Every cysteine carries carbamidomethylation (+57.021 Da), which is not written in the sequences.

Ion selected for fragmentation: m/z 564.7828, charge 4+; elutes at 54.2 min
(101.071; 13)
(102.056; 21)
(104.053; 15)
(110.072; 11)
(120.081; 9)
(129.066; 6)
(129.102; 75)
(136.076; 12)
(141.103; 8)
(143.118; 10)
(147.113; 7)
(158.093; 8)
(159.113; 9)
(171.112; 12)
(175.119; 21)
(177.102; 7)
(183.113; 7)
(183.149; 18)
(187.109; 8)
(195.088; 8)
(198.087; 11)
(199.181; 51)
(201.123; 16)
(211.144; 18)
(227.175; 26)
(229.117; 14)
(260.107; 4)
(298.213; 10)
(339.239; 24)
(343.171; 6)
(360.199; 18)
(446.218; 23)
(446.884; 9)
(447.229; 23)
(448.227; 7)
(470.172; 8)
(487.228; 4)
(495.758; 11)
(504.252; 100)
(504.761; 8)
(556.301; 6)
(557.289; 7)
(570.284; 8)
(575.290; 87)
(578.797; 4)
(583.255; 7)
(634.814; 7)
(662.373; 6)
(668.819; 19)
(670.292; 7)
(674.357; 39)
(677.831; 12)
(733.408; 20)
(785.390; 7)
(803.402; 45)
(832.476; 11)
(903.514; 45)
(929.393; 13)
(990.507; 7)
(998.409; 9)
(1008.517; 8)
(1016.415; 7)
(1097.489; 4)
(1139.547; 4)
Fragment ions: immonium Q 101.071; immonium E 102.056; immonium M 104.053; int. AG 129.066; int. VA-CO 143.118; y1-NH3 158.093; int. SV-CO 159.113; int. VA 171.112; y1 175.119; int. LS-H2O 183.113; a2 183.149; int. SV 187.109; int. LS 201.123; b2 211.144; int. DL 229.117; int. MQ 260.107; b3 339.239; y4-NH3 343.171; y4 360.199; y5 447.229; int. PPCD 470.172; y6-NH3 487.228; b9-H2O^2 495.758; y6 504.252; b9^2 504.761; b10^2 570.284; y7 575.290; int. PPCDL 583.255; b12-H2O^2 668.819; y8 674.357; b12^2 677.831; y9-H2O 785.390; y9 803.402; b9-H2O 990.507; b9 1008.517
Best hit: PLKPPCDLSMQSVEVAGSGGAR (99%)
Mods: only the fixed ones
Formula: C94H158N28O32S2
Monoisotopic mass: 2255.1038 Da
Share of listed intensity explained: 60%
Bonds covered: 12 of 21
From protein: Long-chain-fatty-acid--CoA ligase 1 (ACSL1, P33121)
Protein positions: 50-71
Observed mass: 2255.102 Da
Residues whose order the peaks leave open: P1-L2, P4-S9, Q11-S12, G19-A21

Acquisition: The sample was obtained from Homo sapiens. Recorded for this sample: material: liver tissue; method: LC-MS/MS, Q Exactive HF. Digestion protease: trypsin. Fragmentation: HCD.